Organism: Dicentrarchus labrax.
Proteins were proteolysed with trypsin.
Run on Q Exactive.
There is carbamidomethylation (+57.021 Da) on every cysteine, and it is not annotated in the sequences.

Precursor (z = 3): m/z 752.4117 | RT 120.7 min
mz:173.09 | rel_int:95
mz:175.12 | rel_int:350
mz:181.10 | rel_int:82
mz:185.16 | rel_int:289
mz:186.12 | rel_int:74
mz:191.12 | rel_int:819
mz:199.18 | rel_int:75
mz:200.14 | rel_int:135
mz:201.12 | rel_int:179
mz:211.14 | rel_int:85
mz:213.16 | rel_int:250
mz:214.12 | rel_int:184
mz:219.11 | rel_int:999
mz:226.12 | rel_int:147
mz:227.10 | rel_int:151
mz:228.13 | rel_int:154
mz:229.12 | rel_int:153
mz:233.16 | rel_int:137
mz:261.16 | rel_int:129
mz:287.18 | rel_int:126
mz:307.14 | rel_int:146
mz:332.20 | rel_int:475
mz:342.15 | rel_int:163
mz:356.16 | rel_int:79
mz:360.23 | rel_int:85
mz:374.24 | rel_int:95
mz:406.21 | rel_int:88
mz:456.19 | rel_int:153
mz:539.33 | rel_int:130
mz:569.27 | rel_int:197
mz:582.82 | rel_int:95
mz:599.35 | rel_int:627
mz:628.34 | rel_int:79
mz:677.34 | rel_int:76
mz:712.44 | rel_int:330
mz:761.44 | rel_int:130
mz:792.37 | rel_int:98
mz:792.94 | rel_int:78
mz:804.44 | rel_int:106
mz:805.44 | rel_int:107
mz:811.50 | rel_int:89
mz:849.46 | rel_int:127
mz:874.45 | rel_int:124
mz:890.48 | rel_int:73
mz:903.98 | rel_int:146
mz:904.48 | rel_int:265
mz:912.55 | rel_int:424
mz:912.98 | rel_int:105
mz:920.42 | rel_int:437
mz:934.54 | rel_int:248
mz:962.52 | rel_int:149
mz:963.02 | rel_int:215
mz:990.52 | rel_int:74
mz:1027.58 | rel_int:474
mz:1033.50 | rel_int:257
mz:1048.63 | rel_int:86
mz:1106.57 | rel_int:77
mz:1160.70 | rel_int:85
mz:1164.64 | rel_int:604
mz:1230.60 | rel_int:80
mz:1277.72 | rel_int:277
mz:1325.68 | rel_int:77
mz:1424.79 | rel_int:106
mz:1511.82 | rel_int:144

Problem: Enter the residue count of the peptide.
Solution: It contains 20 residues.

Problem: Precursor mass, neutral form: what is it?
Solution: The calculation (m/z − 1.00728) × 3 returns 2254.213 Da.

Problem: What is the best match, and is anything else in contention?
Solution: AFIVQNASFLHDTVLPVVER 99%

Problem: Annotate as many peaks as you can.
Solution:
175.12  y1
185.16  IV-28 internal
191.12  a2
200.14  VQ-28 internal
201.12  TV internal
211.14  LP internal
213.16  IV internal
219.11  b2
228.13  VQ internal
229.12  VE internal
233.16  FI-28 internal
261.16  FI internal
332.20  b3
360.23  FIV internal
582.82  y10^2
599.35  y5
712.44  y6
811.50  y7
903.98  y16-18^2
904.48  y16-17^2
912.55  y8
912.98  y16^2
962.52  y17^2
963.02  y17^2 M+1
1027.58  y9
1164.64  y10
1277.72  y11
1424.79  y12
1511.82  y13

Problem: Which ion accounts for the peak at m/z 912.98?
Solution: What appears at m/z 912.98 is y16^2, namely the last 16 residues (QNASFLHDTVLPVVER), charge 2+.